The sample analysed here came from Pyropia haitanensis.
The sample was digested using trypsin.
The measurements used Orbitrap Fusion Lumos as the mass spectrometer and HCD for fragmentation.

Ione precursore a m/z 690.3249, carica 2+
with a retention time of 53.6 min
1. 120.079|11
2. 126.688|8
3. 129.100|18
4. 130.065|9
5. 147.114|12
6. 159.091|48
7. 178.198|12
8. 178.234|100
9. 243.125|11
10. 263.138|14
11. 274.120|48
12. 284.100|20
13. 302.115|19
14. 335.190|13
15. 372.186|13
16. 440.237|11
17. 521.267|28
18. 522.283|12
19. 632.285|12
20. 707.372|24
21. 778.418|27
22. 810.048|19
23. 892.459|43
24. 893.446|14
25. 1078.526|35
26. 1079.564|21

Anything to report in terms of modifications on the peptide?
No, nothing to report.

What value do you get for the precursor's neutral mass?
It comes to 1378.635 Da, via (m/z − 1.00728) × 2.

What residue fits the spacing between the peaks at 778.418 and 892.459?
That is a gap of 114.041, so it matches asparagine (N) (residue mass 114.043).

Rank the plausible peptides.
DWWNASVWSTK
Posterior probability: 0.99

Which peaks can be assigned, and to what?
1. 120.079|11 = unassigned
2. 126.688|8 = unassigned
3. 129.100|18 = unassigned
4. 130.065|9 = unassigned
5. 147.114|12 = y1
6. 159.091|48 = imm(W)
7. 178.198|12 = unassigned
8. 178.234|100 = unassigned
9. 243.125|11 = unassigned
10. 263.138|14 = unassigned
11. 274.120|48 = a2
12. 284.100|20 = b2-H2O
13. 302.115|19 = b2
14. 335.190|13 = y3
15. 372.186|13 = internal NASV
16. 440.237|11 = unassigned
17. 521.267|28 = y4
18. 522.283|12 = unassigned
19. 632.285|12 = unassigned
20. 707.372|24 = y6
21. 778.418|27 = y7
22. 810.048|19 = unassigned
23. 892.459|43 = y8
24. 893.446|14 = unassigned
25. 1078.526|35 = y9
26. 1079.564|21 = unassigned

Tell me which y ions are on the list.
y1, y3, y4, y6, y7, y8 and y9.

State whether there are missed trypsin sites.
No missed cleavages.

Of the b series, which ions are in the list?
b2.

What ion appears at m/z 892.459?
Ion y8 is the peak at m/z 892.459: the last 8 residues (NASVWSTK), charge 1+.